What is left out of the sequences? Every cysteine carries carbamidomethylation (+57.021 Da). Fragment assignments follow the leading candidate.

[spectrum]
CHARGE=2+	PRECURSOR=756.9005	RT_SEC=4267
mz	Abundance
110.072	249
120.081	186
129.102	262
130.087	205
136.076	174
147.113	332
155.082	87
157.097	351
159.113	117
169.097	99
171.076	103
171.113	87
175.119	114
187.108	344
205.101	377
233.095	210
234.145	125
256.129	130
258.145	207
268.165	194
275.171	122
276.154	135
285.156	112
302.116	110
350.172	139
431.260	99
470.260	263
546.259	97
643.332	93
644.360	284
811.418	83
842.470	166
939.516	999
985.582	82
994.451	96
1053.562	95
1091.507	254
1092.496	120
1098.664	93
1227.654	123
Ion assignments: 147.113 -> y1 | 276.154 -> y2 | 644.360 -> y6 | 842.470 -> y8 | 939.516 -> y9 | 470.260 -> y9 2+ | 1053.562 -> y10 | 187.108 -> b2 | 129.102 -> y1-H2O | 130.087 -> y1-NH3 | 258.145 -> y2-H2O | 169.097 -> b2-H2O | 268.165 -> b3-H2O | 159.113 -> a2 | 256.129 -> int(PSA)
Assignment: VSVSSNPPTPSAIEK
Confidence in the match: confident, 99%
Modified residues: none
Molecular formula: C65H109N17O24
Calculated mass: 1511.7831 Da
Intensity explained: 51%
Protein match: Piwi domain-containing protein (vsra-1, A0ACB0XJX6)
Location: 44-58
Species: Caenorhabditis elegans
Order not shown by the fragments: V1-S2, V3-S5, P8-T9, P10-I13

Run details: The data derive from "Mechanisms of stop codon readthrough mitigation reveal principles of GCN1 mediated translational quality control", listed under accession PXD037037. The study covers Caenorhabditis elegans and Homo sapiens. Enzymatic digestion was performed using trypsin. Mass spectrometer Q Exactive HF, fragmentation HCD.